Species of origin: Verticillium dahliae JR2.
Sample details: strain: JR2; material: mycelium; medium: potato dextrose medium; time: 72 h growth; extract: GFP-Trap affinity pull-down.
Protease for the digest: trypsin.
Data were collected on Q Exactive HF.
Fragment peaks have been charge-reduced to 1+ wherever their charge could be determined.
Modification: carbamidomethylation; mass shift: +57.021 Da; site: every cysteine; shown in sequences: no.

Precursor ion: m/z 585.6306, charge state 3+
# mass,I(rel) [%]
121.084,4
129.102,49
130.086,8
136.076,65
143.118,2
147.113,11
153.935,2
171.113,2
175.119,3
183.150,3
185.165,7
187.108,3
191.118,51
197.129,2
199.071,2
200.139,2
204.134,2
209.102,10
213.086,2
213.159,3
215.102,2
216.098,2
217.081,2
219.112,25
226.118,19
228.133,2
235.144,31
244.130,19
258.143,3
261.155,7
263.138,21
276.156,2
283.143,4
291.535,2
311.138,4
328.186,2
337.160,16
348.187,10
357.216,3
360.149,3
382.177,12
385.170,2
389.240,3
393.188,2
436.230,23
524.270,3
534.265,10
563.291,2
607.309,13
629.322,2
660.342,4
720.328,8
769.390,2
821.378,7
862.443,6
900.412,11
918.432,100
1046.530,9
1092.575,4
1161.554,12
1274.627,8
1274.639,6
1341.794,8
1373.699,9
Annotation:
* 129.102 = y1-H2O
* 130.086 = y1-NH3
* 136.076 = immonium Y
* 147.113 = y1
* 185.165 = VL-CO internal
* 187.108 = y2-NH3
* 191.118 = a2
* 204.134 = y2
* 213.159 = VL internal
* 219.112 = b2
* 235.144 = YV-CO internal
* 244.130 = y3-NH3
* 261.155 = y3
* 263.138 = YV internal
* 283.143 = FY-CO internal
* 311.138 = FY internal
* 328.186 = VLD internal
* 348.187 = y4
* 357.216 = LDK internal
* 382.177 = b3
* 385.170 = PTGE internal
* 534.265 = y5
* 720.328 = y7
* 821.378 = y8
* 900.412 = y9-H2O
* 918.432 = y9
* 1046.530 = y10
* 1092.575 = b10
* 1161.554 = y11
* 1274.639 = y12
* 1373.699 = y13
Sequences that fit:
* AFYVLDKPTGEWSGGK (99%)
Modifications: none | Calculated mass: 1753.8675 Da | Mass error: +1.4 ppm | Explained intensity: 76% | Source protein: NADH-cytochrome b5 reductase (BJF96_g4356, A0A2J8C656) | Residues: 255-270 | Stretches of unproven order: A1-F2